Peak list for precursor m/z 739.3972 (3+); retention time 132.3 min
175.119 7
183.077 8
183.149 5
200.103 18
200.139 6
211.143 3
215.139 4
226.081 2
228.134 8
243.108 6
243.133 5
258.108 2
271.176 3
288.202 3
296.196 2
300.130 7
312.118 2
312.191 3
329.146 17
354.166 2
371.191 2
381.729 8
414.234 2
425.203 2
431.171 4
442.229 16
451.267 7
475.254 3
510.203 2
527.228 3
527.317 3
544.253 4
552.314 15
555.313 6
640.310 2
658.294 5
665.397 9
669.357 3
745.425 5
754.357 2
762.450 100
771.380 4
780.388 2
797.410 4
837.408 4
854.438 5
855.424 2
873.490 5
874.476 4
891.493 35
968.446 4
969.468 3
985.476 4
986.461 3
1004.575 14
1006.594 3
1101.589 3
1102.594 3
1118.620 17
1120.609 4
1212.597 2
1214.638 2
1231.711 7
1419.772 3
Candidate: AQELINQGMLNIEPLTYIR (confidence 99%)
Elemental formula: C98H162N26O30S
Bond coverage: 17 of 18
Ion assignments:
y_1: 175.119
y_2: 288.202
y_3: 451.267
y_4: 552.314
y_5: 665.397
y_6: 762.450
y_6^2+: 381.729
y_7: 891.493
y_8: 1004.575
y_9: 1118.620
y_10: 1231.711
y_12: 1419.772
b_2: 200.103
b_3: 329.146
b_4: 442.229
b_5: 555.313
b_6: 669.357
b_7: 797.410
b_8: 854.438
b_9: 985.476
b_11: 1212.597
y_2-NH3: 271.176
y_6-NH3: 745.425
y_7-H2O: 873.490
y_9-NH3: 1101.589
b_2-NH3: 183.077
b_3-NH3: 312.118
b_4-NH3: 425.203
b_7-NH3: 780.388
b_8-NH3: 837.408
b_9-NH3: 968.446
a_4: 414.234
a_5: 527.317
internal PL-CO: 183.149
internal IN-CO: 200.139
internal PL: 211.143
internal LT: 215.139
internal IN: 228.134
internal NQ: 243.108
internal EL: 243.133
internal QE: 258.108
internal NQG: 300.130
internal PLT: 312.191
internal QEL: 371.191
internal NQGM: 431.171
internal PLTY: 475.254
y_9-NH3 iso1: 1102.594

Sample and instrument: Experimental condition: organism: Bdellovibrio bacteriovorus; material: cells; extract: whole cell extract; method: Q Exactive, HCD, 120 min gradient. Proteins were proteolysed with trypsin. Fragmentation was done with HCD.